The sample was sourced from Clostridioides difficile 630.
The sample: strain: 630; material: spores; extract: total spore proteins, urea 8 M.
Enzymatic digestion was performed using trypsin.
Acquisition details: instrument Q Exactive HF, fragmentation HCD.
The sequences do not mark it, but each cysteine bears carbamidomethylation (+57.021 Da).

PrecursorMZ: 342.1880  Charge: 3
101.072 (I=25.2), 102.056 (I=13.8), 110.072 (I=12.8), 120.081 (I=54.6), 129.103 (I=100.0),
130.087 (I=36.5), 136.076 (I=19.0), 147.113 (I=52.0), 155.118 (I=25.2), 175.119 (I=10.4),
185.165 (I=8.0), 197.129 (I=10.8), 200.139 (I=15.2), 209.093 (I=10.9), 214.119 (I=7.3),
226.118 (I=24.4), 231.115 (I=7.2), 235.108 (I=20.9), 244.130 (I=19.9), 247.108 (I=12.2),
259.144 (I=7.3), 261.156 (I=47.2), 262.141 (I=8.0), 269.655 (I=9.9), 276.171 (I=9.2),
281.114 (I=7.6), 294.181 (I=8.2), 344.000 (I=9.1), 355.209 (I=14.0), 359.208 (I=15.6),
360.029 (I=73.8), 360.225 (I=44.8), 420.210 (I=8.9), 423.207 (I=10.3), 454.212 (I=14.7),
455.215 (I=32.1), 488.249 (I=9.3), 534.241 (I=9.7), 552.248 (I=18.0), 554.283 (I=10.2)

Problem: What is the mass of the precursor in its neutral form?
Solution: First m/z − 1.00728, then × 3: 1023.542 Da.

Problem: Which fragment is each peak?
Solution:
mz,ion
147.113,y1
261.156,y2
360.225,y3
276.171,b2
423.207,b3
552.248,b4
129.103,y1-H2O
130.087,y1-NH3
244.130,y2-NH3
259.144,b2-NH3
359.208,b3-CH4SO
488.249,b4-CH4SO
534.241,b4-H2O
102.056,imm(E)
120.081,imm(F)

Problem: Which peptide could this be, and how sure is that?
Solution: KFM(ox)EIVNK
Match confidence: 99%
Could also be: none